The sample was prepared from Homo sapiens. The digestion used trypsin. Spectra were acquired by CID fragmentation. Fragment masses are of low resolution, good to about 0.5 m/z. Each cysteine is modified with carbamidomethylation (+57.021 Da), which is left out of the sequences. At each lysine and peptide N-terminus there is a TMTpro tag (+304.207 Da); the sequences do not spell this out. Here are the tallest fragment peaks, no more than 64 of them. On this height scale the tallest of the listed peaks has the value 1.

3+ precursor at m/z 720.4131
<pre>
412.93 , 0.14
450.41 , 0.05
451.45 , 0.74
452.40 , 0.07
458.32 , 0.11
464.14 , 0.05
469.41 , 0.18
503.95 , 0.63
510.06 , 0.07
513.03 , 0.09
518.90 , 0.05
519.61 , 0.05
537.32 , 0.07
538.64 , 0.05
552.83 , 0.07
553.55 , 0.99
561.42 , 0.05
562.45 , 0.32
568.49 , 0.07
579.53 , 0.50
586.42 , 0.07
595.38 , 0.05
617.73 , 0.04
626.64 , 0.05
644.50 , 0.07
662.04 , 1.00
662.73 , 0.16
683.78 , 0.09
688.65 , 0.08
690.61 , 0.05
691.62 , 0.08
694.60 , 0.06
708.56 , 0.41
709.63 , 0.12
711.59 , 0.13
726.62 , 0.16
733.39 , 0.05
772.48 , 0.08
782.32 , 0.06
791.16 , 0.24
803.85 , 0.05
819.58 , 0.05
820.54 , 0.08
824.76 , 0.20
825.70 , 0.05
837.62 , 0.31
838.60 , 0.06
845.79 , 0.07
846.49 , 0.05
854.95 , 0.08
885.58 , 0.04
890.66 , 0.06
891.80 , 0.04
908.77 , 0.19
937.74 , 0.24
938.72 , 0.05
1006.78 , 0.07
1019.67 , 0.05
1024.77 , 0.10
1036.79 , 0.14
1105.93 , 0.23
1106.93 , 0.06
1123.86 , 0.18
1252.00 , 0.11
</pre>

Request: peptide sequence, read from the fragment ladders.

Since the precursor at m/z 720.4131 has charge 3+, its neutral mass is 2158.217 Da.

y ladder as read from the C-terminus, with water plus a proton (19.018) as the base:
y1 451.45: +432.43 = K(+304.21)
y2 579.53: +128.08 = Q
y3 708.56: +129.03 = E
y4 837.62: +129.06 = E
y5 908.77: +71.15 = A
y6 1036.79: +128.02 = Q
The gap from the last y ion to the whole peptide (MH+) is 1122.43, which corresponds to an unresolved gap

b series, read from the N-terminus, starting from a proton (1.007):
b ion 711.59: +710.58 = an unresolved gap
b ion 824.76: +113.17 = L/I
b ion 937.74: +112.98 = L/I
b ion 1024.77: +87.03 = S
b ion 1123.86: +99.09 = V
b ion 1252.00: +128.14 = Q

So far the sequence reads [gap 710.58]LLSVQAEEQK, with masses in place of the unread parts. L stands for leucine or isoleucine, which have the same mass.

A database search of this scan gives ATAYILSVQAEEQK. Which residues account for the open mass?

[TMTpro]-ATAY weighs 710.392, for the gap of 710.58.
Total: 2158.213 Da calculated, 2158.217 Da from the precursor.

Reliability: 0.99
Annotation:
ion	m/z
b5++	412.93
y1	451.45
y1 M+1	452.40
b6++	469.41
b7-H2O++	503.95
b7++	513.03
y6++	518.90
b8-H2O++	553.55
b8++	562.45
y7++	568.49
y2	579.53
b9++	626.64
b10++	662.04
y3-H2O	690.61
y3	708.56
y3 M+1	709.63
b4	711.59
b11++	726.62
b12++	791.16
y4-H2O	819.58
y4-NH3	820.54
b5	824.76
b5 M+1	825.70
y4	837.62
y4 M+1	838.60
y5-H2O	890.66
y5	908.77
b6	937.74
b6 M+1	938.72
b7-H2O	1006.78
y6-NH3	1019.67
b7	1024.77
y6	1036.79
b8	1123.86
b9	1252.00